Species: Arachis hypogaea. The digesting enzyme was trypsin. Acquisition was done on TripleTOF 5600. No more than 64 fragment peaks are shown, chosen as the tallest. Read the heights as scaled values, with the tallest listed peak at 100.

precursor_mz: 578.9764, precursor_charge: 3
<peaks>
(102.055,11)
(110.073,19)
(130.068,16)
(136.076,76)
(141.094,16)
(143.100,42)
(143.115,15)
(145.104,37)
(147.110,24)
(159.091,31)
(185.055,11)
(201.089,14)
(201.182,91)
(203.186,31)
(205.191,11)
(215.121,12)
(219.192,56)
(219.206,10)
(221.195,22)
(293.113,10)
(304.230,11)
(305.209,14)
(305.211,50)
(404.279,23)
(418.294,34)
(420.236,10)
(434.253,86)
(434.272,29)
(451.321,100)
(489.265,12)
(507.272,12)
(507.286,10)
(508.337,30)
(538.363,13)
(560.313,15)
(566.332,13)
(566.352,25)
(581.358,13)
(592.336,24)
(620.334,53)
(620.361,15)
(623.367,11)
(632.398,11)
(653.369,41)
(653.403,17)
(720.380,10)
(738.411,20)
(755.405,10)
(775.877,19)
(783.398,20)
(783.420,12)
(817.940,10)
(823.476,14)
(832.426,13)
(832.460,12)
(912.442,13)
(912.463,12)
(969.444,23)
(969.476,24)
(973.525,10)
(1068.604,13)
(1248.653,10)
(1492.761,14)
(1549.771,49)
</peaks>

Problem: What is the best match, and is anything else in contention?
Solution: [iTRAQ8plex]-EWYEGLSDK[iTRAQ8plex]
Confidence: almost certain, 99%
Also possible: none in contention

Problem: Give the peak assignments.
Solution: 451.321 -> y1; 434.253 -> b1; 136.076 -> imm Y; 620.334 -> b2; 305.211 -> cleaved tag; 653.369 -> y3; 159.091 -> imm W; 566.352 -> y2; 592.336 -> a2; 969.476 -> b5; 783.398 -> b3; 823.476 -> y5; 912.442 -> b4; 102.055 -> imm E; 755.405 -> a3

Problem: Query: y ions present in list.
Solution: y1, y2, y3 and y5.